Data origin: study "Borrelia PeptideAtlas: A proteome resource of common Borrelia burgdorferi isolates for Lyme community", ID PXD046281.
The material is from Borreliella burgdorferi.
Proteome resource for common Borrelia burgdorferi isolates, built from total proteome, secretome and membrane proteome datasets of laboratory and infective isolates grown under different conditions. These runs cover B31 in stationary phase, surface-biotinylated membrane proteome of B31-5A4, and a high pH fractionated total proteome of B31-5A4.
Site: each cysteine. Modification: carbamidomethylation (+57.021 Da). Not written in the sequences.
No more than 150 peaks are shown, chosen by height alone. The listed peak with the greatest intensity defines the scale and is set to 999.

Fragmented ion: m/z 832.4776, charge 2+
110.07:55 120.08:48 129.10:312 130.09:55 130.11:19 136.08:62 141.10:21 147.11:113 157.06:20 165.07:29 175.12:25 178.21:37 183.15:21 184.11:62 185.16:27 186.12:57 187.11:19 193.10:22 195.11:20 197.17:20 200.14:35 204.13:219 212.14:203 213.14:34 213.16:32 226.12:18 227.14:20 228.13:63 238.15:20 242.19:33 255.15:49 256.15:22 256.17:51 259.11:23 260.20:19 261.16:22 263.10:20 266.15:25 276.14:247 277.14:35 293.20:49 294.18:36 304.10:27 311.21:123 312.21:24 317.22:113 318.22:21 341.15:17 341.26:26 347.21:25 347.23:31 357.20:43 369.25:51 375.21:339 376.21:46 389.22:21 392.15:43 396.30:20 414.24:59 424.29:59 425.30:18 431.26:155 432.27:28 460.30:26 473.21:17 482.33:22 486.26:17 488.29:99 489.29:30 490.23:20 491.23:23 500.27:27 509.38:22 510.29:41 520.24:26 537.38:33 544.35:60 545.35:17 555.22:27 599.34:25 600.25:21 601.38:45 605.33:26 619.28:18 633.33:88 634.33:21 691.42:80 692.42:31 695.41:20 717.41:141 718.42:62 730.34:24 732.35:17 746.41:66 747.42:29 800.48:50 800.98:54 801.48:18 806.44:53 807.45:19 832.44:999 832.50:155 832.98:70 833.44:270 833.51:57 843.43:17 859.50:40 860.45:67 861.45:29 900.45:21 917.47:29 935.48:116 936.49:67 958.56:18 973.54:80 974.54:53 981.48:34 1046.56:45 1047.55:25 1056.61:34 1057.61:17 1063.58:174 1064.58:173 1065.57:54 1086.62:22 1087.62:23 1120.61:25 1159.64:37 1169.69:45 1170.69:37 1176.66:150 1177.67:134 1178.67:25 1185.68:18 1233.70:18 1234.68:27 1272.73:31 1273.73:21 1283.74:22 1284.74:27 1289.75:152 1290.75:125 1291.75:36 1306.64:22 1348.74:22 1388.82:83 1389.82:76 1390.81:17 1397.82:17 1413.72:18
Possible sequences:
1. M[Oxidation]KVILKEDFINLGK [very strong]
PTMs: oxidation on M1 | Theoretical neutral mass: 1662.9379 Da | Error: +1.7 ppm | Bond coverage: 12 of 13 | Stretches of unproven order: M1-K2
Matched peaks: 120.08 imm(F), 129.10 y1-H2O, 130.09 y1-NH3, 130.11 y1-H2O isotope, 147.11 y1, 185.16 VI-CO internal, 186.12 y2-H2O, 187.11 y2-NH3, 200.14 IN-CO internal, 204.13 y2, 212.14 b2-CH4SO, 213.14 b2-CH4SO isotope, 213.16 VI internal, 228.13 IN internal, 242.19 LK internal, 259.11 b2-NH3, 261.16 FI internal, 263.10 DF internal, 276.14 b2, 277.14 b2 isotope, 311.21 b3-CH4SO, 312.21 b3-CH4SO isotope, 317.22 y3, 318.22 y3 isotope, 341.26 KVI internal, 347.21 a3, 357.20 b3-H2O, 375.21 b3, 376.21 b3 isotope, 392.15 EDF internal, 414.24 y4-NH3, 424.29 b4-CH4SO, 425.30 b4-CH4SO isotope, 431.26 y4, 432.27 y4 isotope, 460.30 a4, 486.26 LKED internal, 488.29 b4, 489.29 b4 isotope, 490.23 DFIN internal, 520.24 KEDF internal, 537.38 b5-CH4SO, 544.35 y5, 545.35 y5 isotope, 601.38 b5, 691.42 y6, 692.42 y6 isotope, 800.48 precursor-CH4SO++, 800.98 precursor-CH4SO++ isotope, 801.48 precursor-CH4SO++ 2nd isotope, 806.44 y7, 807.45 y7 isotope, 917.47 y8-H2O, 935.48 y8, 936.49 y8 isotope, 973.54 b8, 974.54 b8 isotope, 1046.56 y9-NH3, 1047.55 y9-NH3 isotope, 1056.61 b9-CH4SO, 1057.61 b9-CH4SO isotope, 1063.58 y9, 1064.58 y9 isotope, 1065.57 y9 2nd isotope, 1120.61 b9, 1159.64 y10-NH3, 1169.69 b10-CH4SO, 1170.69 b10-CH4SO isotope, 1176.66 y10, 1177.67 y10 isotope, 1178.67 y10 2nd isotope, 1233.70 b10, 1272.73 y11-NH3, 1273.73 y11-NH3 isotope, 1283.74 b11-CH4SO, 1284.74 b11-CH4SO isotope, 1289.75 y11, 1290.75 y11 isotope, 1291.75 y11 2nd isotope, 1388.82 y12, 1389.82 y12 isotope, 1390.81 y12 2nd isotope